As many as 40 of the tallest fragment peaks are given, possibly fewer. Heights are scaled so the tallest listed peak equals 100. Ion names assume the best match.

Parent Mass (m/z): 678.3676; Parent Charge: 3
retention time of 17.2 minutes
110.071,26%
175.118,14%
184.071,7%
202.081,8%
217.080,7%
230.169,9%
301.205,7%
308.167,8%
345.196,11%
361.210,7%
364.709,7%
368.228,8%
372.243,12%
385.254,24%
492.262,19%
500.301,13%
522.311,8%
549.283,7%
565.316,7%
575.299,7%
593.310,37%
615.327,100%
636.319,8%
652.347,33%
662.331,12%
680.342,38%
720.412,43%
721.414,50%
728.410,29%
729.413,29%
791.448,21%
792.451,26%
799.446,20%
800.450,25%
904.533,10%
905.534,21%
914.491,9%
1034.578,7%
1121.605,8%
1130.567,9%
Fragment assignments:
ion	m/z
y1	175.118
y3	385.254
y4	522.311
y6	720.412
y7	791.448
y8	904.533
b1	301.205
b2	372.243
b3	500.301
b4	615.327
b5	728.410
b6	799.446
y3-NH3	368.228
internal NS-H2O	184.071
internal NS	202.081
internal SE	217.080
imm(H)	110.071
tag ion	230.169
Top hit: [+229.1629]-AAQDIANSELAPTHPIR (confidence 99%)
Modifications: a TMT 6/10/11-plex tag on the N-terminus | Formula: C85[13C]4H146N25[15N]O28 | Mass error: -4.7 ppm | Share of listed intensity explained: 49% | Order taken from the database: N7-E9, P12-T13, P15-I16

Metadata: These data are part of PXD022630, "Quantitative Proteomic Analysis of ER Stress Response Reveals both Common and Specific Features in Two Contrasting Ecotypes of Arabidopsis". Source species: Arabidopsis thaliana. Sample details: material: whole seedlings. The peptides come from proteins digested with trypsin. How were the spectra acquired? On Q Exactive, using HCD.